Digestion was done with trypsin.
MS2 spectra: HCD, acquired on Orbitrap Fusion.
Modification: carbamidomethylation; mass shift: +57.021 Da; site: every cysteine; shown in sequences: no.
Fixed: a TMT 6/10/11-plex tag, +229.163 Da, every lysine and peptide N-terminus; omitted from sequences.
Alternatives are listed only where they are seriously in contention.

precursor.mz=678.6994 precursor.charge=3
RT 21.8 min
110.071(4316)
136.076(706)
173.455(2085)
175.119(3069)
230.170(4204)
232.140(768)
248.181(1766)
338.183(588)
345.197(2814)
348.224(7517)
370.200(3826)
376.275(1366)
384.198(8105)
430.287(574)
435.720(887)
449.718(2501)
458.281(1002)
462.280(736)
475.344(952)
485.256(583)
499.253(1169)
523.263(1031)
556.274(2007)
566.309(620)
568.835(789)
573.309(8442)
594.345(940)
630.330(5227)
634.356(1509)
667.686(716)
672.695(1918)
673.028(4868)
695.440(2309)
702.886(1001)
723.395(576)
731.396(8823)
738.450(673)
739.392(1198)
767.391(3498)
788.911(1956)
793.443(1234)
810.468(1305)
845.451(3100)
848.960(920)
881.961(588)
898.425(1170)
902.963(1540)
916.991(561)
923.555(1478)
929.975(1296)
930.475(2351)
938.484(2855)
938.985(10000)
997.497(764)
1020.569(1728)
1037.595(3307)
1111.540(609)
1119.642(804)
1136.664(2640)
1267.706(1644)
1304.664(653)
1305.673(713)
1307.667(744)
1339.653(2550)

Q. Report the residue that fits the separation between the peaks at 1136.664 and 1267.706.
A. The distance between the peaks is 131.042, which fits the residue mass of methionine (M), 131.040.

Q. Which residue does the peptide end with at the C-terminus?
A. Arginine [R].

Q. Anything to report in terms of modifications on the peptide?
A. None.

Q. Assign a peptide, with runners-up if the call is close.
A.
1) DIDGHMVNLDKYR (0.99)

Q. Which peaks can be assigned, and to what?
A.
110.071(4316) imm(H)
136.076(706) imm(Y)
173.455(2085) none
175.119(3069) y1
230.170(4204) tag ion
232.140(768) none
248.181(1766) none
338.183(588) y2
345.197(2814) b1
348.224(7517) y3++
370.200(3826) none
376.275(1366) none
384.198(8105) b5++
430.287(574) a2
435.720(887) none
449.718(2501) b6++
458.281(1002) b2
462.280(736) y5++
475.344(952) none
485.256(583) none
499.253(1169) b7++
523.263(1031) none
556.274(2007) b8++
566.309(620) none
568.835(789) y7++
573.309(8442) b3
594.345(940) none
630.330(5227) b4
634.356(1509) y8++
667.686(716) none
672.695(1918) p-H2O+++
673.028(4868) p-NH3+++
695.440(2309) y3
702.886(1001) y9++
723.395(576) none
731.396(8823) y10++
738.450(673) none
739.392(1198) a5
767.391(3498) b5
788.911(1956) y11++
793.443(1234) y4-NH3
810.468(1305) y4
845.451(3100) y12++
848.960(920) b11++
881.961(588) none
898.425(1170) b6
902.963(1540) none
916.991(561) none
923.555(1478) y5
929.975(1296) none
930.475(2351) none
938.484(2855) none
938.985(10000) none
997.497(764) b7
1020.569(1728) y6-NH3
1037.595(3307) y6
1111.540(609) b8
1119.642(804) y7-NH3
1136.664(2640) y7
1267.706(1644) y8
1304.664(653) none
1305.673(713) none
1307.667(744) none
1339.653(2550) b10

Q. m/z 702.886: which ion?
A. Peak at m/z 702.886, assigned y9++: the last 9 residues (HMVNLDKYR), charge 2+.

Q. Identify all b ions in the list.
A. b1, b2, b3, b4, b5, b6, b7, b8, b10 and b11.